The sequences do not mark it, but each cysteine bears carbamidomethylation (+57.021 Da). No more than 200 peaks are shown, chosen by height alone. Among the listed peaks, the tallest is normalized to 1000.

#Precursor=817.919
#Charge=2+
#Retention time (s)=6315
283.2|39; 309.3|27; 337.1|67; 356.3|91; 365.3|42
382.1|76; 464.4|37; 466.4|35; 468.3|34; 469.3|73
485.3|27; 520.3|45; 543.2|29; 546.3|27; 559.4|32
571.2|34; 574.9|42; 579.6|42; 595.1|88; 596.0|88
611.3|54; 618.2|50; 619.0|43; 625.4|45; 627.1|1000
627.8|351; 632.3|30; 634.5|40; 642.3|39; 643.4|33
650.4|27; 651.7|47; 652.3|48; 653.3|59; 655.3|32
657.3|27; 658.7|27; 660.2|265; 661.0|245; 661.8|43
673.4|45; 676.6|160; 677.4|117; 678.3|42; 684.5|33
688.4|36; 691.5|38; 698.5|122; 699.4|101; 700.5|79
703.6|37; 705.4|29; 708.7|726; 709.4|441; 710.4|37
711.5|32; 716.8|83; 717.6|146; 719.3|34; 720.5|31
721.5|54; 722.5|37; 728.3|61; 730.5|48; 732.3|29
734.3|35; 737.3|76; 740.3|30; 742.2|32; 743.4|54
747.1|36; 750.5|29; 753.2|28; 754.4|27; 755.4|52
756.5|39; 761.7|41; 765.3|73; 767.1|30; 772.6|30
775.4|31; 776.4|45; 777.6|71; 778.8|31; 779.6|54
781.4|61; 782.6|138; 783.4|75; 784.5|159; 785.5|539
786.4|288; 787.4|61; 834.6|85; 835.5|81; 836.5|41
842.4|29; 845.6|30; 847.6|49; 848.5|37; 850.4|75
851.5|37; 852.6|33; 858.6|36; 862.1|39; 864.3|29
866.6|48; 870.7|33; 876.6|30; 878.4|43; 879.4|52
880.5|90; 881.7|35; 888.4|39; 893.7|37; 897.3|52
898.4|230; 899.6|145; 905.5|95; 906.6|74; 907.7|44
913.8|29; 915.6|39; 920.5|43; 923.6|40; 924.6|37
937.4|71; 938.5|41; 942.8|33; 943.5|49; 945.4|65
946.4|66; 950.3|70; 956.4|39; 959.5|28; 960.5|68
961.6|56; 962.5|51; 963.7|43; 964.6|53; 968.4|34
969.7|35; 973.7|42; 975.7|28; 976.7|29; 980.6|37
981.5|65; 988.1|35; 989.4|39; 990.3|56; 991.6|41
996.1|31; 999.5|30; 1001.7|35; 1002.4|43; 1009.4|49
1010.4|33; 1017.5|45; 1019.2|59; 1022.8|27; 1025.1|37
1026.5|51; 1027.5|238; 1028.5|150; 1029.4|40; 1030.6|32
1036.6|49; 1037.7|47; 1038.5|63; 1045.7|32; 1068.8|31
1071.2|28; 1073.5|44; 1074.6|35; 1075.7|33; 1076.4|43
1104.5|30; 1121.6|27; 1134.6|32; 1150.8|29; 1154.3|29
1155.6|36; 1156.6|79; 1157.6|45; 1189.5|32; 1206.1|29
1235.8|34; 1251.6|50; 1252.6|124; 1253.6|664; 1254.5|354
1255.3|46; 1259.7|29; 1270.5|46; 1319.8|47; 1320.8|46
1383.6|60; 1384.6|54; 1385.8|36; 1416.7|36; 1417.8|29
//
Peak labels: 365.3 (y3) | 382.1 (b3) | 611.3 (y5) | 627.1 (y11++) | 698.5 (y6) | 708.7 (y12++) | 719.3 (b6-H2O) | 737.3 (b6) | 782.6 (y13++) | 785.5 (y7) | 786.4 (y7 M+1) | 850.4 (b7) | 851.5 (b7 M+1) | 880.5 (y8-H2O) | 881.7 (y8-H2O M+1) | 898.4 (y8) | 899.6 (y8 M+1) | 937.4 (b8) | 938.5 (b8 M+1) | 1027.5 (y9) | 1028.5 (y9 M+1) | 1156.6 (y10) | 1157.6 (y10 M+1) | 1252.6 (b11-H2O) | 1253.6 (y11) | 1254.5 (y11 M+1) | 1270.5 (b11) | 1383.6 (b12) | 1384.6 (b12 M+1)
Candidate: AFYPEEISSM[Oxidation]VLTK[Label:2H(4)]
Chance of being right: 0.99
Next best: n/a
Theoretical neutral mass: 1633.8211 Da
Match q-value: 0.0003
Observed mass: 1633.823 Da
Order not shown by the fragments: M10-V11, T13-K14

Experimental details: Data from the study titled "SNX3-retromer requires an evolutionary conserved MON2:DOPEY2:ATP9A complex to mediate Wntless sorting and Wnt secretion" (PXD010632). Source organism: Homo sapiens. Conditions of this sample: strain: RPE-1; material: cell lysate; extract: GFP nanotrap immunoprecipitation; silac channels: GFP (light), GFP-SNX3 (medium), GFP-SNX12 (heavy). The peptides come from proteins digested with trypsin. Fragment spectra were generated by CID and measured on LTQ Orbitrap Velos. Fragments were measured at unit resolution, so match them within 0.5 m/z.